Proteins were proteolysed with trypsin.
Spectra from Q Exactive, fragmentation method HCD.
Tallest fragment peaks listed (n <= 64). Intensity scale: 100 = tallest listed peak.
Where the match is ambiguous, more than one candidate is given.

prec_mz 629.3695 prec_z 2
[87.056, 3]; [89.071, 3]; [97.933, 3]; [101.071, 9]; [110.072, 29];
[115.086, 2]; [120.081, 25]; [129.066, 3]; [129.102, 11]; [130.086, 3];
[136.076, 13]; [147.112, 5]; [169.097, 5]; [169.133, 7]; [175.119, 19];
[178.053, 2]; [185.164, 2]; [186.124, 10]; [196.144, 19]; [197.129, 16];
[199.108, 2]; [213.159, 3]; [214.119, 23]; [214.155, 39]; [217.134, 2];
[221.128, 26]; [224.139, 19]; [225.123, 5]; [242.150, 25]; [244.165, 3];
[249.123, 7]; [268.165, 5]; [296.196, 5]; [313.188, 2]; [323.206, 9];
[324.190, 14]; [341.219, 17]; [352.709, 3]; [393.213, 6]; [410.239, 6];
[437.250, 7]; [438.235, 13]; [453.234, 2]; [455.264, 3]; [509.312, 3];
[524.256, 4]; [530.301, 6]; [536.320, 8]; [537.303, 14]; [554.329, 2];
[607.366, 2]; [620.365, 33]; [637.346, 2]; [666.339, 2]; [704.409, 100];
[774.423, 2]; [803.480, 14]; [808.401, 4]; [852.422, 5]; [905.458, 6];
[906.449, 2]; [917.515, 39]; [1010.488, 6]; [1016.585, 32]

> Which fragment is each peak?
y1: 175.119
y5: 607.366
y6: 704.409
y6²⁺: 352.709
y7: 803.480
y8: 917.515
y9: 1016.585
b2: 242.150
b3: 341.219
b4: 455.264
b5: 554.329
b2-H2O: 224.139
b2-NH3: 225.123
b3-H2O: 323.206
b3-NH3: 324.190
b4-H2O: 437.250
b4-NH3: 438.235
b5-H2O: 536.320
b5-NH3: 537.303
a1: 101.071
a2: 214.155
precursor-H2O²⁺: 620.365
int(VP-CO): 169.133
int(LV-CO): 185.164
int(VN-CO): 186.124
int(VP): 197.129
int(LV): 213.159
int(VN): 214.119
int(VNV): 313.188
int(VNVP): 410.239
int(PSFVV): 530.301
immonium N: 87.056
immonium F: 120.081

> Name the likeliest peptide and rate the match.
QLVNVPSFVVR
Match confidence: high